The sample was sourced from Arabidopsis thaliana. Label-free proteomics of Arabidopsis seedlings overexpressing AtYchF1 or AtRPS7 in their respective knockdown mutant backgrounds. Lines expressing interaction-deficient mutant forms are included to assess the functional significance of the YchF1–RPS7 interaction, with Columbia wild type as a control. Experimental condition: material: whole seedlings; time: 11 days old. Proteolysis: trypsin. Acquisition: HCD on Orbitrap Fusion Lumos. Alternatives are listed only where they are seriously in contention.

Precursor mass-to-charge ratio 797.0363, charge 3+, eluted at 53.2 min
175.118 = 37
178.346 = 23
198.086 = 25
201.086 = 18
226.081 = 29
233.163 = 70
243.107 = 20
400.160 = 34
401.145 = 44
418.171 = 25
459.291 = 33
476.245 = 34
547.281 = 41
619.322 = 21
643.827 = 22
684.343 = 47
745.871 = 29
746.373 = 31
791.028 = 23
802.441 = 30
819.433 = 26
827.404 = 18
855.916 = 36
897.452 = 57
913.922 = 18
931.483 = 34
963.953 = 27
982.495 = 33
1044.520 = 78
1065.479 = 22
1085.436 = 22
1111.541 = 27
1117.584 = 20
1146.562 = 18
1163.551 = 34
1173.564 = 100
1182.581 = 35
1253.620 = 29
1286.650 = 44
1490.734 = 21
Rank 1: QNGYSEGYGFIEFVNHATAER 99%
Calculated mass: 2388.0771 Da
Precursor mass error: +4.2 ppm
Explained intensity: 57%
Bond coverage: 13 of 20
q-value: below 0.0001
Residues whose order the peaks leave open: Q1-N2, G3-Y4, S5-E6, G9-F10, V14-N15, T18-E20
Marked peaks: [(175.118, "y1"), (476.245, "y4"), (547.281, "y5"), (684.343, "y6"), (897.452, "y8"), (1044.520, "y9"), (1173.564, "y10"), (1286.650, "y11"), (643.827, "y11 2+"), (1490.734, "y13"), (745.871, "y13 2+"), (827.404, "y14 2+"), (855.916, "y15 2+"), (963.953, "y17 2+"), (243.107, "b2"), (1065.479, "y19-NH3 2+"), (226.081, "b2-NH3"), (1085.436, "b10-H2O"), (791.028, "prec-H2O 3+"), (201.086, "int. AE"), (746.373, "y13 2+ isotope")]